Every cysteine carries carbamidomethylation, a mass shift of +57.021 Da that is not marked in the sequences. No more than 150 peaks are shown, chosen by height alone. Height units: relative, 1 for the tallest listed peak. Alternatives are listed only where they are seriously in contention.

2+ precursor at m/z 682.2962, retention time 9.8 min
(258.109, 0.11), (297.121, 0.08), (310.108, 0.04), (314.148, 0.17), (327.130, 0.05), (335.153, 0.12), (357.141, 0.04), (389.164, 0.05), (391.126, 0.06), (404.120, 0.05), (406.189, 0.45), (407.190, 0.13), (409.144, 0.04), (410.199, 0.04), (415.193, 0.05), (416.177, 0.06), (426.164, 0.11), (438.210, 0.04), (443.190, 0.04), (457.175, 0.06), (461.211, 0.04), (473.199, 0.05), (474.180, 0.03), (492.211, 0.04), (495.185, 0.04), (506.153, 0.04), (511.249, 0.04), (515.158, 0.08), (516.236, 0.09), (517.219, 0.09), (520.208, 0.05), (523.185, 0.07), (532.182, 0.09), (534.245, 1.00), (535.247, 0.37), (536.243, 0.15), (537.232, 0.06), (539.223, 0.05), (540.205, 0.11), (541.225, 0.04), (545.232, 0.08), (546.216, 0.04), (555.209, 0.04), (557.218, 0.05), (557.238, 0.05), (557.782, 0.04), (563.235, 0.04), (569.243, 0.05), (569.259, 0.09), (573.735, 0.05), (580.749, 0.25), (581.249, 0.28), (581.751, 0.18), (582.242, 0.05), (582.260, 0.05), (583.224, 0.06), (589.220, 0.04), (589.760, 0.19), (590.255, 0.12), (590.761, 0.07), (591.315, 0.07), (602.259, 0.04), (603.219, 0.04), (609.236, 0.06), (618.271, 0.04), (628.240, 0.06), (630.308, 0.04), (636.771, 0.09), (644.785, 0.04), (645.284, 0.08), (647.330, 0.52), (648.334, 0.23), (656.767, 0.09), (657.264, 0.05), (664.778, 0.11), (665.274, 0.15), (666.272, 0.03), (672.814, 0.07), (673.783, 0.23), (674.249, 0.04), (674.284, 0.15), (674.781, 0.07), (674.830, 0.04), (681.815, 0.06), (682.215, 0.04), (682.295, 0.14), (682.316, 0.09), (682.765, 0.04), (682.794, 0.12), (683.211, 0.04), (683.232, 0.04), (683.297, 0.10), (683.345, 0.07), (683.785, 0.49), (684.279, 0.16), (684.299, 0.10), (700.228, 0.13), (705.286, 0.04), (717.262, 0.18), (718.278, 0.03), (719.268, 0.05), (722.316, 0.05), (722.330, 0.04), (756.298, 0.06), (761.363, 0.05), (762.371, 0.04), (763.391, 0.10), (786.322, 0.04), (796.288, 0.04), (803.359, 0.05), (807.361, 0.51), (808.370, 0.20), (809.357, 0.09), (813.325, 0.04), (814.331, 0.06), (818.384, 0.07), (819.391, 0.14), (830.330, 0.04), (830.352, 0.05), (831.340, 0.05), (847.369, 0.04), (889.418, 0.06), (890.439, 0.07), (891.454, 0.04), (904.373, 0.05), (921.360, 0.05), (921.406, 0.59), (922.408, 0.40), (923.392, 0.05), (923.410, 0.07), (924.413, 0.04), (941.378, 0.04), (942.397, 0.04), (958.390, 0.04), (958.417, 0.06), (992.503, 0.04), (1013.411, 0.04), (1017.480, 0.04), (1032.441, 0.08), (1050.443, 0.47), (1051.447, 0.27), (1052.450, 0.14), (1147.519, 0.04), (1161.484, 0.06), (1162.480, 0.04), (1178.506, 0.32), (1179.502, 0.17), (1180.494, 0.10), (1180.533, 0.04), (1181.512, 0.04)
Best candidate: GQQENCIQACR (confidence 0.99)
Chemical formula: C51H86N20O20S2 | Theoretical neutral mass: 1362.5769 Da | Precursor mass error: +0.7 ppm | Backbone bonds with an ion: 8 of 10 | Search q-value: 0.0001 | Measured neutral mass: 1362.578 Da | Order taken from the database: G1-Q2, C10-R11
Explained peaks:
QE internal: 258.109
b(3)-NH3: 297.121
b(3): 314.148
y(2): 335.153
y(3)-NH3: 389.164
y(3): 406.189
y(3) iso1: 407.190
a(4): 415.193
b(4)-NH3: 426.164
b(4): 443.190
y(7)++: 461.211
y(4)-H2O: 516.236
y(4)-NH3: 517.219
QENC internal: 532.182
y(4): 534.245
y(4) iso1: 535.247
b(5)-H2O: 539.223
b(5)-NH3: 540.205
b(5): 557.238
y(9)-H2O++: 580.749
y(9)-NH3++: 581.249
y(9)-NH3++ iso1: 581.751
y(9)++: 589.760
y(5)-NH3: 630.308
y(10)-H2O++: 644.785
y(10)-NH3++: 645.284
y(5): 647.330
y(5) iso1: 648.334
precursor-NH3++: 673.783
precursor-NH3++ iso1: 674.284
precursor-NH3++ iso2: 674.781
precursor++: 682.295
precursor++ iso1: 682.794
precursor++ iso2: 683.297
b(6)-NH3: 700.228
b(6): 717.262
y(6): 807.361
y(6) iso1: 808.370
b(7)-NH3: 813.325
b(7): 830.352
y(7)-NH3: 904.373
y(7): 921.406
y(7) iso1: 922.408
y(7) iso2: 923.410
y(7) iso3: 924.413
b(8)-NH3: 941.378
b(8): 958.417
y(8)-H2O: 1032.441
y(8): 1050.443
y(8) iso1: 1051.447
y(8) iso2: 1052.450
y(9)-NH3: 1161.484
y(9)-NH3 iso1: 1162.480
y(9): 1178.506
y(9) iso1: 1179.502

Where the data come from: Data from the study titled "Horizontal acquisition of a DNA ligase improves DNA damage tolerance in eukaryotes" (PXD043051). This sample is of Adineta vaga origin. Sample conditions: material: whole animal soluble protein extract. The digest was prepared with trypsin. Spectrometer: timsTOF Pro.